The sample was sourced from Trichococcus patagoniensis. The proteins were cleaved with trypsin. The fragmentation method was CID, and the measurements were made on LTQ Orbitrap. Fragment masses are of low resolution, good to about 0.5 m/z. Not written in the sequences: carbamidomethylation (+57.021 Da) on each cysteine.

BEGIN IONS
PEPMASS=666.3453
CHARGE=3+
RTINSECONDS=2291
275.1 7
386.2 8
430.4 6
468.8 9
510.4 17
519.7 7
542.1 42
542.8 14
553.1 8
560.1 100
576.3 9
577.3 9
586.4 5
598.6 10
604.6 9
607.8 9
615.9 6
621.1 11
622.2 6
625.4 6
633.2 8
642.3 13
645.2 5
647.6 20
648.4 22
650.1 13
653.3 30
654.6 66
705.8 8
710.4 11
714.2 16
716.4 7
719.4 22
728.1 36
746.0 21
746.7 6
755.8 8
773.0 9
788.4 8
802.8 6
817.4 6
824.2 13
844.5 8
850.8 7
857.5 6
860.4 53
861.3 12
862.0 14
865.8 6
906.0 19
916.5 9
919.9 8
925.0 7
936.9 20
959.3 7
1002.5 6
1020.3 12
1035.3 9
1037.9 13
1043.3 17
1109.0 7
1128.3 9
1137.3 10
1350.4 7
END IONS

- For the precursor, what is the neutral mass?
  1996.014 Da; that is (m/z − 1.00728) times 3.

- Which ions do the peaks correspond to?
  y2 +QK = 275.1; y5 +PGI = 542.1; y8 +NGF = 860.4; y9 +V = 959.3; b5 = 653.3; b7 +GN = 824.2; b9^2 +IT = 519.7; b12^2 +VNG = 654.6; b13^2 +F = 728.1; b16^2 +PGI = 862.0; b10-H2O^2 = 560.1; b13-H2O^2 = 719.4; y8+i = 861.3

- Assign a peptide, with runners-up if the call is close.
  * TM(+15.99)QYIGNITVNGFPGIQK (99%)